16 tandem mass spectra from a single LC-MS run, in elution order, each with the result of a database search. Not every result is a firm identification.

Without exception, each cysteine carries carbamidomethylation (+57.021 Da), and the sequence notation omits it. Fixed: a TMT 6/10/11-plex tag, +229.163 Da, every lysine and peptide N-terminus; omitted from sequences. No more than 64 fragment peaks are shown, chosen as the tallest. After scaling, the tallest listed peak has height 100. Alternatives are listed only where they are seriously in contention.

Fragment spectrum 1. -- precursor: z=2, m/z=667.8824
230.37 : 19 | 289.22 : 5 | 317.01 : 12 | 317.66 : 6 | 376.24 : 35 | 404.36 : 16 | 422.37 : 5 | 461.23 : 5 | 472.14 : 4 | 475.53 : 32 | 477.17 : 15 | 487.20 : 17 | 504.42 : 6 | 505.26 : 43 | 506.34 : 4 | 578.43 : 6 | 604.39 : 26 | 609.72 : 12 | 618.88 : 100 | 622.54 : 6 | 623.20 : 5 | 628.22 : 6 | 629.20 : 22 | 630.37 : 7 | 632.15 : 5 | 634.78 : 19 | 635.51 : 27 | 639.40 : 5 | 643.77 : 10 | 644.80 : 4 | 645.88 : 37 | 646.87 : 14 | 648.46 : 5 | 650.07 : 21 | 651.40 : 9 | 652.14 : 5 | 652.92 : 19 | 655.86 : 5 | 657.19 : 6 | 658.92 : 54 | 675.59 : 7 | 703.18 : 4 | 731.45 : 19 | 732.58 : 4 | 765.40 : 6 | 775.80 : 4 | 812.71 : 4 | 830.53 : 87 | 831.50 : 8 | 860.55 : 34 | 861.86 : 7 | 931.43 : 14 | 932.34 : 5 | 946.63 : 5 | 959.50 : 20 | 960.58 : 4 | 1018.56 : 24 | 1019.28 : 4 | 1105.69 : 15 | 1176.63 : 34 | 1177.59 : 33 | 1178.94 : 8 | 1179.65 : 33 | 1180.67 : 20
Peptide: SSTPEEVK
Confidence in the match: high
Lower-ranked matches: none close
Cleavages seen: 6 of 7
Protein: Cofilin-1 (Cfl1, P18760)
Measured neutral mass: 1333.750 Da
Identified fragments: a1 at 289.22, a2 or y1 at 376.24, b2 at 404.36, y2 at 475.53, a3 at 477.17, b3-H2O at 487.20, b3 at 505.26, b3 isotope at 506.34, y3 at 604.39, parent-H2O++ at 658.92, b5 at 731.45, b5 isotope at 732.58, y5 at 830.53, y5 isotope at 831.50, b6 at 860.55, y6 or a7 at 931.43, b7 at 959.50, b7 isotope at 960.58, y7 at 1018.56

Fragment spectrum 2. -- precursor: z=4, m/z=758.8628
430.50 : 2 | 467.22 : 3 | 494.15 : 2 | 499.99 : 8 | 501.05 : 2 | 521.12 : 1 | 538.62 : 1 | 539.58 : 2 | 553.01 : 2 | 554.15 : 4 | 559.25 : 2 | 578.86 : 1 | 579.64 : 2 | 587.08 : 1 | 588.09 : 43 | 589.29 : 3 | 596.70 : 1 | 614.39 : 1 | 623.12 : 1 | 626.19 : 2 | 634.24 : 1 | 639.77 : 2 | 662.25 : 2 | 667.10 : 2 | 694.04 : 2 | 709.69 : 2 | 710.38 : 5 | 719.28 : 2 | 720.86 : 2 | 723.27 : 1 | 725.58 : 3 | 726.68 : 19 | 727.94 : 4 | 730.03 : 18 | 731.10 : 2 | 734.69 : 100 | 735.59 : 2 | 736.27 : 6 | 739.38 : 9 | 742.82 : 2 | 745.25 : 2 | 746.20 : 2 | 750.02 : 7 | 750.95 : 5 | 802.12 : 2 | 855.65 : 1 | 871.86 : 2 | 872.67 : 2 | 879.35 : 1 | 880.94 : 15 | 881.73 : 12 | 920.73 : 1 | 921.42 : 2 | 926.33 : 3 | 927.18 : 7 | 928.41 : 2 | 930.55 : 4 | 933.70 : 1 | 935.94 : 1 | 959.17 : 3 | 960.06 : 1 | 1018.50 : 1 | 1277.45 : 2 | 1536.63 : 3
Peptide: AEEEGGSEEEGSDRS(+79.97)PQESKK
Confidence in the match: moderate
Lower-ranked matches: AEEEGGSEEEGS(+79.97)DRSPQESKK - very low
Protein: Neurofilament medium polypeptide (Nefm, P08553)
Measured neutral mass: 3031.422 Da
Identified fragments (best match): y6++ at 588.09, parent-H3PO4++++ at 734.69, b15-H3PO4++ at 880.94, y13-H3PO4++ at 959.17

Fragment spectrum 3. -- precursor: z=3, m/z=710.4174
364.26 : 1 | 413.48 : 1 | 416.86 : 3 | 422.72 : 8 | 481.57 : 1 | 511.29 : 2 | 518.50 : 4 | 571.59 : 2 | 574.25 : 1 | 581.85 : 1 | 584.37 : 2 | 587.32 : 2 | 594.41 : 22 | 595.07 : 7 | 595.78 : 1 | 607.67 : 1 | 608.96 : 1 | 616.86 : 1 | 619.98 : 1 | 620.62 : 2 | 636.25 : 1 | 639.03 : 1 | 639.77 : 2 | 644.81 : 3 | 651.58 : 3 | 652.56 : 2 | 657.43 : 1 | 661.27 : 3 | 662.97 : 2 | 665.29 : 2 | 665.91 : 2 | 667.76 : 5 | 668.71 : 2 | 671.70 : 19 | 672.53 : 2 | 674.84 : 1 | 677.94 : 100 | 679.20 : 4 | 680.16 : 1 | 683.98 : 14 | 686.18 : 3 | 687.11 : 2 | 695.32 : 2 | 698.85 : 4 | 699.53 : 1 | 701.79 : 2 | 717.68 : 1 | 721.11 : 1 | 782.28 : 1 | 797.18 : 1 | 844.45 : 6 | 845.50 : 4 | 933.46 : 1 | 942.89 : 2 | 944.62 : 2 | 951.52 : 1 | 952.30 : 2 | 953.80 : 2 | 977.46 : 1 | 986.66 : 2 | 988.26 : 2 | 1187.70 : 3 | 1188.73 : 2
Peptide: KSST(+79.97)PEEVKK
Confidence in the match: moderate
Lower-ranked matches: KSS(+79.97)TPEEVKK - very low; KS(+79.97)STPEEVKK - very low
Protein: Cofilin-1 (Cfl1, P18760)
Measured neutral mass: 2128.230 Da
Identified fragments (best match): y3++ at 416.86, b4-H3PO4++ at 422.72, b1 at 587.32, y6++ at 594.41, parent-H3PO4+++ at 677.94, b8++ at 698.85, b4-H3PO4 at 844.45, b4-H3PO4 isotope at 845.50, y6 at 1187.70, y6 isotope at 1188.73

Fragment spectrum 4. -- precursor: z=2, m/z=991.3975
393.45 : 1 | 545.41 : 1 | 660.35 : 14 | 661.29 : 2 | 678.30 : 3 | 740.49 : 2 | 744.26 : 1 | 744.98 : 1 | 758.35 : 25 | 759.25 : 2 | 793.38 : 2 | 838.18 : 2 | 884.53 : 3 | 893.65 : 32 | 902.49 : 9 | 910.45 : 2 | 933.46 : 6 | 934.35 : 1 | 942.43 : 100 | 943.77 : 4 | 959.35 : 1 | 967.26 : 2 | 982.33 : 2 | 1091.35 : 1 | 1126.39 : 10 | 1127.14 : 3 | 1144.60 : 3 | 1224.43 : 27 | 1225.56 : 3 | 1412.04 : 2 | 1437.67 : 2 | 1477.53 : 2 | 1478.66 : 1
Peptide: YHGHS(+79.97)MSDPGVS(+79.97)YR
Confidence in the match: moderate
Lower-ranked matches: YHGHS(+79.97)MSDPGVSY(+79.97)R - very low
Protein: Pyruvate dehydrogenase E1 component subunit alpha, somatic form, mitochondrial (Pdha1, P35486)
Measured neutral mass: 1980.780 Da
Identified fragments (best match): y6-H3PO4 at 660.35, y6 at 758.35, y6 isotope at 759.25, b5-H3PO4 at 793.38, parent-H3PO4++ at 942.43, b8-H3PO4 at 1126.39, b8 at 1224.43, b8 isotope at 1225.56

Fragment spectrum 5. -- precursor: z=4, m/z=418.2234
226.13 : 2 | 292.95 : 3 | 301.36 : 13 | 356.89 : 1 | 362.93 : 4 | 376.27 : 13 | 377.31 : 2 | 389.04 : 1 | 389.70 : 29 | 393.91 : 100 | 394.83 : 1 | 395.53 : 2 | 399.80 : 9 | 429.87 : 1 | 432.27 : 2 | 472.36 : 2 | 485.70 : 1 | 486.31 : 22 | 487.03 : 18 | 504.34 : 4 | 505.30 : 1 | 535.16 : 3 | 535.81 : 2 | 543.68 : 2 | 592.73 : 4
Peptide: TTHYGS(+79.97)LPQK
Confidence in the match: high
Lower-ranked matches: TTHY(+79.97)GSLPQK - very low
Cleavages seen: 5 of 9
Protein: Myelin basic protein (Mbp, P04370)
Measured neutral mass: 1668.864 Da
Identified fragments (best match): y3++ at 301.36, y1 at 376.27, y1 isotope at 377.31, parent-H3PO4++++ at 393.91, b5++ at 395.53, b2 at 432.27, b7-H3PO4++ or y2-H2O at 486.31, y2 at 504.34, y2 isotope at 505.30

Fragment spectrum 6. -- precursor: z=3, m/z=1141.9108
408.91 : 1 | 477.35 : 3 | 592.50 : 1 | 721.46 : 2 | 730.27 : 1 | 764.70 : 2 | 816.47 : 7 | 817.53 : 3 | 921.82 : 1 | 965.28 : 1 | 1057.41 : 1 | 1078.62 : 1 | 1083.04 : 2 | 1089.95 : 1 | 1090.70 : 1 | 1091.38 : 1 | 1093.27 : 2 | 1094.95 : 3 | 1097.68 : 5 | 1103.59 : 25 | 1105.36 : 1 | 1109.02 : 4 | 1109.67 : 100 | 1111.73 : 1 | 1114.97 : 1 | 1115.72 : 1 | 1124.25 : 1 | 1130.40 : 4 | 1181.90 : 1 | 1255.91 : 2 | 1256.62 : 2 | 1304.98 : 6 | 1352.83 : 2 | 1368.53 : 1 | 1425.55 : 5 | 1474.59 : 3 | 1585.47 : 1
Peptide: KNDGVKESSESTNTT(+79.97)IEDEDTK
Confidence in the match: very low
Lower-ranked matches: KNDGVKES(+79.97)SESTNTTIEDEDTK - very low; KNDGVKESS(+79.97)ESTNTTIEDEDTK - very low; KNDGVKESSESTNT(+79.97)TIEDEDTK - very low
Measured neutral mass: 3422.711 Da
Identified fragments (best match): y2 at 477.35, y4 at 721.46, b3 at 816.47, b3 isotope at 817.53, parent-H3PO4+++ at 1109.67, y19-H3PO4++ at 1255.91, y19++ at 1304.98, b20-H3PO4++ at 1425.55, y10 at 1474.59

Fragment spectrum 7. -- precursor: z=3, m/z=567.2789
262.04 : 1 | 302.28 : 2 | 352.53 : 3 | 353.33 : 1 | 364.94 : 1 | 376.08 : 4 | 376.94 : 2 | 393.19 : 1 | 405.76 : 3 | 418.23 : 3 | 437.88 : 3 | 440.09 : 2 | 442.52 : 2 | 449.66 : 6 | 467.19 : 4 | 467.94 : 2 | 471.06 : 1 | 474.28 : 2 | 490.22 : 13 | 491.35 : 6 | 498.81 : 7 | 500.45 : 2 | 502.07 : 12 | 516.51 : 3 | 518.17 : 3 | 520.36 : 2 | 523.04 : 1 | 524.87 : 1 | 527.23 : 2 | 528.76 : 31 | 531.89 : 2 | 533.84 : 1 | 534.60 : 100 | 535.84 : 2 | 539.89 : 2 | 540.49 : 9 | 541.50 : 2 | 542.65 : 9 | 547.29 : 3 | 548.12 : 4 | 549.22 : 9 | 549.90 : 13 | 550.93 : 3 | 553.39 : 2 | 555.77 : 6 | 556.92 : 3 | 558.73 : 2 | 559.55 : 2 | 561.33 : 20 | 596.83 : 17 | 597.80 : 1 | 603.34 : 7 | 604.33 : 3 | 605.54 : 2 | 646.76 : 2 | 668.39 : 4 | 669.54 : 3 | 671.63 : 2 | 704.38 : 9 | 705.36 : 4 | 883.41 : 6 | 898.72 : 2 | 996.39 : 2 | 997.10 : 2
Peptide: SVS(+79.97)NEGLTLNNSR
Confidence in the match: moderate
Lower-ranked matches: S(+79.97)VSNEGLTLNNSR - very low
Protein: Calmodulin-regulated spectrin-associated protein 2 (Camsap2, Q8C1B1)
Measured neutral mass: 1698.815 Da
Identified fragments (best match): y5++ at 302.28, y3 at 376.08, y8++ at 437.88, b7-H3PO4++ at 449.66, y4 at 490.22, b7++ at 498.81, b8-H3PO4++ at 500.45, y9++ at 502.07, parent-H3PO4+++ at 534.60, b8-H2O++ at 540.49, b8++ at 549.22, parent-H2O+++ at 561.33, b9-H2O++ at 596.83, y5 at 603.34, y5 isotope at 604.33, y6 at 704.38, y6 isotope at 705.36, b6 at 883.41

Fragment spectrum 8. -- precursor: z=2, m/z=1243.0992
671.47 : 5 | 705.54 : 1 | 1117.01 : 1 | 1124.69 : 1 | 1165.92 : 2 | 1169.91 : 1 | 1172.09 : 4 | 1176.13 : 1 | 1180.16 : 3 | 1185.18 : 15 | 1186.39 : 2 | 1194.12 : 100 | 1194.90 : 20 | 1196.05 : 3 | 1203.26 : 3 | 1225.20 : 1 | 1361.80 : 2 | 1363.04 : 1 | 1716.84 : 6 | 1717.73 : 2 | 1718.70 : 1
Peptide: TTRT(+79.97)PEEGGYSYEISEK
Confidence in the match: low
Lower-ranked matches: TT(+79.97)RTPEEGGYSYEISEK - very low; T(+79.97)TRTPEEGGYSYEISEK - very low
Measured neutral mass: 2484.184 Da
Identified fragments (best match): b4-H3PO4 at 671.47, y4 at 705.54, b7 at 1124.69, parent-H3PO4++ at 1194.12, y13 at 1716.84, y13 isotope at 1717.73

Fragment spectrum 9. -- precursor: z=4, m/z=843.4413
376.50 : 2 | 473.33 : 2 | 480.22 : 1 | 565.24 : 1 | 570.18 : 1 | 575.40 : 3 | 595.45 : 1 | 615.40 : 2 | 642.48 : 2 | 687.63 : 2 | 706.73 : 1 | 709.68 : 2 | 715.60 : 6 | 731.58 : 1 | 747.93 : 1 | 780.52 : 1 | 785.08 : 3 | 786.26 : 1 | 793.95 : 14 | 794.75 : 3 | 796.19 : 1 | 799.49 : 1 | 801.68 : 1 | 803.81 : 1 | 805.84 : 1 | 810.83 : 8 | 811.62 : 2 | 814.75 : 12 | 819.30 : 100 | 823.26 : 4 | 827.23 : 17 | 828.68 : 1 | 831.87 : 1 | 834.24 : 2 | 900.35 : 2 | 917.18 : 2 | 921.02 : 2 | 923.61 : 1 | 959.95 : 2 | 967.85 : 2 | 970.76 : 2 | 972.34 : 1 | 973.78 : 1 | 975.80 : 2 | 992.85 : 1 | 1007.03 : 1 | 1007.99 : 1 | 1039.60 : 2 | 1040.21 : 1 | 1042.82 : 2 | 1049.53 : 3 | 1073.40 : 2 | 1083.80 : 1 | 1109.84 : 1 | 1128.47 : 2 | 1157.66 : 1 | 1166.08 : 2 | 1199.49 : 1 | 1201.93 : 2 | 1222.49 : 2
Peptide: ESEPQAAADATEVKES(+79.97)TEEKPK
Confidence in the match: moderate
Lower-ranked matches: ESEPQAAADAT(+79.97)EVKESTEEKPK - very low; ESEPQAAADATEVKEST(+79.97)EEKPK - very low
Protein: Brain acid soluble protein 1 (Basp1, Q91XV3)
Measured neutral mass: 3369.736 Da
Identified fragments (best match): y2 at 473.33, b3 at 575.40, b12++ at 715.60, y15+++ at 810.83, parent-H3PO4++++ at 819.30, y16+++ at 834.24, b9 at 1128.47, y15-H3PO4++ at 1166.08

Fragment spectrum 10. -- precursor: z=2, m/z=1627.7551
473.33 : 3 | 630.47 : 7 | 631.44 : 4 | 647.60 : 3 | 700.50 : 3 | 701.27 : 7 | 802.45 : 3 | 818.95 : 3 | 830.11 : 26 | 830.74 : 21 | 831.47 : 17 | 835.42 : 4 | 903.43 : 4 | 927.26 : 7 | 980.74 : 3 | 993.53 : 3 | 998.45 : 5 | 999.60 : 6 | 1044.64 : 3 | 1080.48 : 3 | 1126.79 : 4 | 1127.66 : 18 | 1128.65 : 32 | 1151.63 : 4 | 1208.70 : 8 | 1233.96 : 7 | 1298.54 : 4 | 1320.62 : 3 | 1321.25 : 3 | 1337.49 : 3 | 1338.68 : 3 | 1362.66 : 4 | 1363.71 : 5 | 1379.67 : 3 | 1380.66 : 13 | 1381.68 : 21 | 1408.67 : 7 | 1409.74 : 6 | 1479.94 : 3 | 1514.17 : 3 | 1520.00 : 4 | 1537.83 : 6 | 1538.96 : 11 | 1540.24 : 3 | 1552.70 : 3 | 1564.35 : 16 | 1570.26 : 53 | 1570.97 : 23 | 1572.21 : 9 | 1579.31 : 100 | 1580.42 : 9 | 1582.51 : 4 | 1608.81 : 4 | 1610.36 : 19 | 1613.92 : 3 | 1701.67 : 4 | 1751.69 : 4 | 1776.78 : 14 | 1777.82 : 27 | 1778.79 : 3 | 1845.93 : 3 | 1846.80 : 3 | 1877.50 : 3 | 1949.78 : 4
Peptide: EAAEAEPAEPSS(+79.97)PAAEAEGASASSTSSPK
Confidence in the match: high
Lower-ranked matches: EAAEAEPAEPS(+79.97)SPAAEAEGASASSTSSPK - very low
Cleavages seen: 16 of 28
Protein: Myristoylated alanine-rich C-kinase substrate (Marcks, P26645)
Measured neutral mass: 3253.496 Da
Identified fragments (best match): y4 at 647.60, b5 at 701.27, a6 at 802.45, b6 at 830.11, y16-H2O++ at 831.47, y6 at 835.42, b7 at 927.26, y8 at 993.53, b8 at 998.45, y9 at 1080.48, b9 at 1127.66, y21++ at 1128.65, y10 at 1151.63, y11 at 1208.70, y12-NH3 at 1320.62, y12 at 1337.49, y12 isotope at 1338.68, b12-H3PO4 at 1380.66, y13 at 1408.67, y13 isotope at 1409.74, y14 at 1537.83, y15 at 1608.81, y17 at 1776.78, y18-H3PO4 at 1845.93

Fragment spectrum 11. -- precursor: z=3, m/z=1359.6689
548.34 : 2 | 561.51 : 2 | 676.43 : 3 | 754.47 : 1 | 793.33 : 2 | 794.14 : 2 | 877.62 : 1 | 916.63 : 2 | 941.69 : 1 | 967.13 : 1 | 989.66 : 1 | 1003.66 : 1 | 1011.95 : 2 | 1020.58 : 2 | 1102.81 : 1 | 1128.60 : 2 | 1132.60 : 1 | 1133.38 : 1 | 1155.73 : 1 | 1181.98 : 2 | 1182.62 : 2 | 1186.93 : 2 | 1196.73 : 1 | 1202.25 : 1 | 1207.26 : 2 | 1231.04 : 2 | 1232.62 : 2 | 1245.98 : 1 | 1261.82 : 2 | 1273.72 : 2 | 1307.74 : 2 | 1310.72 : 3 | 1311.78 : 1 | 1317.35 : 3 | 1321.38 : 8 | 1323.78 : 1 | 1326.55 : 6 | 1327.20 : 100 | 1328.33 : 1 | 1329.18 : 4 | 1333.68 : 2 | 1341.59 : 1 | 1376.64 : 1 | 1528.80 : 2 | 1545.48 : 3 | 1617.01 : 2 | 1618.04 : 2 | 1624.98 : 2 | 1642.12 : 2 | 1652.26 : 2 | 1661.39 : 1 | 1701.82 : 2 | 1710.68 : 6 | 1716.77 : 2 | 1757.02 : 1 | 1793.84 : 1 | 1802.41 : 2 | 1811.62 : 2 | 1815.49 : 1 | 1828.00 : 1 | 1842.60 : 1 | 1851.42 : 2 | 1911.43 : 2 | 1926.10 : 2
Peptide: ESDDKPEIEDVGS(+79.97)DEEEEEKKDGDK
Confidence in the match: high
Lower-ranked matches: none close
Cleavages seen: 4 of 24
Protein: Heat shock protein HSP 90-alpha (Hsp90aa1, P07901)
Measured neutral mass: 4075.985 Da
Identified fragments: b3 at 561.51, b4 at 676.43, y5 at 1020.58, y15++ at 1231.04, parent-H3PO4+++ at 1327.20, b10 at 1617.01, b10 isotope at 1618.04, y21++ at 1701.82, b22-H3PO4++ at 1716.77

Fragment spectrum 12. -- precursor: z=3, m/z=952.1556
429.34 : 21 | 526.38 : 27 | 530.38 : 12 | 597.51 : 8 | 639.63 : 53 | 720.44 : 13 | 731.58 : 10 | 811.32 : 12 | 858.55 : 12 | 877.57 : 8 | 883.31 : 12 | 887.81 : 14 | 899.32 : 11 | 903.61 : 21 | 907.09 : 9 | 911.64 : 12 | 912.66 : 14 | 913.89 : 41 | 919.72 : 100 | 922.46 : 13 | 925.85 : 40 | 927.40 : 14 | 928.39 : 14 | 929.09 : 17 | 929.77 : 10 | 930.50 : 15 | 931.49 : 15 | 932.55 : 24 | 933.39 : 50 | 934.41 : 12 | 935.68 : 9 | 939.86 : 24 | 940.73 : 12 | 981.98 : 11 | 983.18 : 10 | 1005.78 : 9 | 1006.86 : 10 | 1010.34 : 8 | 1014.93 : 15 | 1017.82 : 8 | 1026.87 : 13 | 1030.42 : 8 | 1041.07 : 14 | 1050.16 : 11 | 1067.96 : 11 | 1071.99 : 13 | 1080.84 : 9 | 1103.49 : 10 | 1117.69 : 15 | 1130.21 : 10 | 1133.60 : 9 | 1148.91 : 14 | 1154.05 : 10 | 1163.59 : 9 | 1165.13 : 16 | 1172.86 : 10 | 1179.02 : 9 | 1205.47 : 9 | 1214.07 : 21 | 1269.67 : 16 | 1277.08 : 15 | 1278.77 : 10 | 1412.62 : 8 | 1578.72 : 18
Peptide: AQPAPKPEPSFSEYAS(+79.97)VQVQR
Confidence in the match: high
Lower-ranked matches: none close
Cleavages seen: 7 of 20
Measured neutral mass: 2853.445 Da
Identified fragments: b2 at 429.34, b3 at 526.38, y4 at 530.38, b4 at 597.51, b8++ at 639.63, b10++ at 731.58, parent-H3PO4+++ at 919.72, y8-H3PO4 at 932.55, y8 or b15++ at 1030.42, y17-H3PO4++ or y16++ at 1080.84, b7 at 1148.91, y18++ at 1165.13, y19++ at 1214.07

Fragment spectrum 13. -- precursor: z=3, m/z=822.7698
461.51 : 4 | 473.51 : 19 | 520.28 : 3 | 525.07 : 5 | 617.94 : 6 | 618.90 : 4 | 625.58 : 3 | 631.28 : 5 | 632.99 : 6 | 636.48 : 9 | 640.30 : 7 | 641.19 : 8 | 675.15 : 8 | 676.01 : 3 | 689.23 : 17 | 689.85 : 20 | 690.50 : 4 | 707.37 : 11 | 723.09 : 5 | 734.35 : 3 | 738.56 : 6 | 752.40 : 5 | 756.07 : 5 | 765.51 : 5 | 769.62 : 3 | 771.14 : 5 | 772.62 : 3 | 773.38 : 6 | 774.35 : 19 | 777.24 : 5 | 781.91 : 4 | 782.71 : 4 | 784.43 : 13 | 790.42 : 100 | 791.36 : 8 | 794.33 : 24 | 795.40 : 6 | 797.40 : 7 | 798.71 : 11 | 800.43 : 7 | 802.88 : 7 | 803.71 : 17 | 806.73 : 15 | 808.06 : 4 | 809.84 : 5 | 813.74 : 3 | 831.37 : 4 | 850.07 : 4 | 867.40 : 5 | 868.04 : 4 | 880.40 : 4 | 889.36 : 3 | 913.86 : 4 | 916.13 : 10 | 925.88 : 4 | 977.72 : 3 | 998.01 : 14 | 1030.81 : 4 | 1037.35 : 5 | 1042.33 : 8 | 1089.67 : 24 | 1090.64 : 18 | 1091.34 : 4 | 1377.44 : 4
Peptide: RYS(+79.97)DHAGPAIPSVVAYPK
Confidence in the match: low
Lower-ranked matches: RY(+79.97)SDHAGPAIPSVVAYPK - low
Protein: MAP/microtubule affinity-regulating kinase 3 (Mark3, Q03141)
Measured neutral mass: 2465.288 Da
Identified fragments (best match): y2 at 473.51, y3 at 636.48, b11-H3PO4++ or b10++ at 689.23, y4-NH3 at 690.50, y4 at 707.37, parent-H3PO4+++ at 790.42, y5 at 806.73, b15++ at 916.13, y8 at 1089.67, y8 isotope at 1090.64

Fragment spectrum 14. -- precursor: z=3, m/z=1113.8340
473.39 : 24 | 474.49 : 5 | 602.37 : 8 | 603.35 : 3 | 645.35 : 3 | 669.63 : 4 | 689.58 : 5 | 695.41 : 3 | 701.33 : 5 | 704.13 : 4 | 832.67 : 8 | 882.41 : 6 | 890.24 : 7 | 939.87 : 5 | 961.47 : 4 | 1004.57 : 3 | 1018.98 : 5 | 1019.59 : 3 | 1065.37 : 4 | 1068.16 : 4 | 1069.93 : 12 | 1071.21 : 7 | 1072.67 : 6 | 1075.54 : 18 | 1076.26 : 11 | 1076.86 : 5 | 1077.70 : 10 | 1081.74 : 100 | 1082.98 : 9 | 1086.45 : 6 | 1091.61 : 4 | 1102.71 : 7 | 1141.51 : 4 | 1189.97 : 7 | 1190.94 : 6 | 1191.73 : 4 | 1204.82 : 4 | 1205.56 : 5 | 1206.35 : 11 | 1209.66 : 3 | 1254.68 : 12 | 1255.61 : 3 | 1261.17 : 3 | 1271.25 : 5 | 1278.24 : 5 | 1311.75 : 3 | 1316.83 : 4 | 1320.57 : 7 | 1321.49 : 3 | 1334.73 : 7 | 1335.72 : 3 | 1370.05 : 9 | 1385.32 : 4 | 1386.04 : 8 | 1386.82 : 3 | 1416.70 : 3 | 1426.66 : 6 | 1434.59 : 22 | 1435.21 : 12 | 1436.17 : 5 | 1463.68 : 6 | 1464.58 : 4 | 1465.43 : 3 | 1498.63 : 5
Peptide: ETQTPLATHQS(+79.97)EEDEEDEEMVEPK
Confidence in the match: low
Lower-ranked matches: ETQTPLAT(+79.97)HQSEEDEEDEEMVEPK - very low; ETQT(+79.97)PLATHQSEEDEEDEEMVEPK - very low
Protein: Cytoplasmic dynein 1 intermediate chain 1 (Dync1i1, O88485)
Measured neutral mass: 3338.480 Da
Identified fragments (best match): y2 at 473.39, y2 isotope at 474.49, y3 at 602.37, b13-H3PO4++ or y5 at 832.67, b14-H3PO4++ at 890.24, y6 at 961.47, b16-H3PO4++ at 1018.98, b16++ at 1068.16, y7-H2O at 1072.67, b17-H3PO4++ at 1076.26, b18++ at 1189.97, b19++ at 1254.68, b20-H3PO4++ at 1271.25, y9 at 1334.73, y9 isotope at 1335.72, b21++ at 1370.05, b22-H3PO4++ at 1385.32, b22++ at 1434.59, y10 at 1463.68, y10 isotope at 1464.58

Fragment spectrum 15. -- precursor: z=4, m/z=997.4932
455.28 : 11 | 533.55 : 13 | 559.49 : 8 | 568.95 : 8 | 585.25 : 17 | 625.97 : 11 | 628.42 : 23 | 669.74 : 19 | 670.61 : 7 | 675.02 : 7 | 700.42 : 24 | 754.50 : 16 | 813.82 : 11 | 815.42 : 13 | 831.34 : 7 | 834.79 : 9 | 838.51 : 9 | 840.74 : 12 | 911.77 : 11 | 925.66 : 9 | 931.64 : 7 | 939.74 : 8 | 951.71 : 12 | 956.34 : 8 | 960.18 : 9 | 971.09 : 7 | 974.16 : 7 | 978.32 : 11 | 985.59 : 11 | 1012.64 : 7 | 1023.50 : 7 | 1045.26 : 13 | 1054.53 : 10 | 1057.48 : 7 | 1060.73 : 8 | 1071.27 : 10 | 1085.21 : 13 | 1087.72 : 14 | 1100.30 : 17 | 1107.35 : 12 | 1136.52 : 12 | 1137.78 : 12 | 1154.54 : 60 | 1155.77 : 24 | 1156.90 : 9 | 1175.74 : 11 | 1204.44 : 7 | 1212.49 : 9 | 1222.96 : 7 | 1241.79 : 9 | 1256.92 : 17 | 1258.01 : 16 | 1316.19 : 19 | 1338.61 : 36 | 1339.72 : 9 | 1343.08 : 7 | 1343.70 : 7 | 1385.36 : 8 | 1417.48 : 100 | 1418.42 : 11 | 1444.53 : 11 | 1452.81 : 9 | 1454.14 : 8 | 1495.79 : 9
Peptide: AEPTPLASSAPPAGSLYSS(+79.97)PVNSSAPLAEDIDPELAR
Confidence in the match: low
Lower-ranked matches: AEPTPLASSAPPAGSLYSSPVNS(+79.97)SAPLAEDIDPELAR - very low; AEPTPLASSAPPAGSLYS(+79.97)SPVNSSAPLAEDIDPELAR - very low; AEPTPLASSAPPAGSLYSSPVNSS(+79.97)APLAEDIDPELAR - very low
Measured neutral mass: 3985.944 Da
Identified fragments (best match): y5 at 585.25, b4 at 628.42, b12++ at 675.02, y6 at 700.42, b6 at 838.51, y9 at 1057.48, b10-H2O or b21-H2O++ at 1136.52, b10 at 1154.54, y22++ at 1212.49, y11 at 1241.79, b25-H2O++ at 1316.19, y12 at 1338.61, y12 isotope at 1339.72, y27++ at 1417.48, y28++ at 1452.81

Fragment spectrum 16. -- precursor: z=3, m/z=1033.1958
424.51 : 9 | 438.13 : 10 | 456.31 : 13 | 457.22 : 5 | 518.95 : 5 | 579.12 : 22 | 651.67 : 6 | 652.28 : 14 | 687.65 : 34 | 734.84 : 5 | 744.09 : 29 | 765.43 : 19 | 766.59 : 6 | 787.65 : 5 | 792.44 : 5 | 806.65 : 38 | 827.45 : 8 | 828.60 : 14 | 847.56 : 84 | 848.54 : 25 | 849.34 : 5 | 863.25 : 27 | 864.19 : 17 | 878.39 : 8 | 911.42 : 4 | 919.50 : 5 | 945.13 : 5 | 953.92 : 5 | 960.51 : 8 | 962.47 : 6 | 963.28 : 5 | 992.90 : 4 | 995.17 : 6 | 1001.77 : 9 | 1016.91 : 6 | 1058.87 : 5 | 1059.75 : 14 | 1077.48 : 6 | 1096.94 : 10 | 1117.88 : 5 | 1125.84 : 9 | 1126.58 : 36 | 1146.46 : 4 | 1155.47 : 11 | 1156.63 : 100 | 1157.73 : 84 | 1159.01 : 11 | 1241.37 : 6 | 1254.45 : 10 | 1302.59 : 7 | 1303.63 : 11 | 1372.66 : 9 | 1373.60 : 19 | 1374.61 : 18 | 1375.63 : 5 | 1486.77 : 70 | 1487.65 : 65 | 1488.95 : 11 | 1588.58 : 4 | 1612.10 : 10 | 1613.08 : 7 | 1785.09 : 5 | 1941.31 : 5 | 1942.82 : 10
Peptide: GSGS(+79.97)VDETLFALPAASEPVIPSSAEK
Confidence in the match: low
Lower-ranked matches: GS(+79.97)GSVDETLFALPAASEPVIPSSAEK - very low; GSGSVDET(+79.97)LFALPAASEPVIPSSAEK - very low
Protein: Reticulon-4 (Rtn4, Q99P72)
Measured neutral mass: 3096.566 Da
Identified fragments (best match): y6++ at 424.51, y9++ at 579.12, b13++ at 792.44, y14++ at 806.65, y6 at 847.56, y6 isotope at 848.54, y15++ at 863.25, y7 at 960.51, b17-H2O++ at 962.47, y8 at 1059.75, b20-H3PO4++ at 1077.48, b21-H3PO4++ at 1125.84, b9 at 1155.47, y9 at 1156.63, y9 isotope at 1157.73, b10 at 1302.59, y11 at 1372.66, b11 at 1373.60, b11 isotope at 1374.61, b12 at 1486.77, b12 isotope at 1487.65, y14 at 1612.10, y14 isotope at 1613.08

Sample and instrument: Organism: Mus musculus. Sample details: material: striatum; treatment: L-DOPA; extract: phosphopeptide enrichment (Fe-NTA). Protease used: trypsin. The fragmentation method was CID, and the measurements were made on Orbitrap Fusion. The fragment scans are low resolution (about ±0.5 m/z).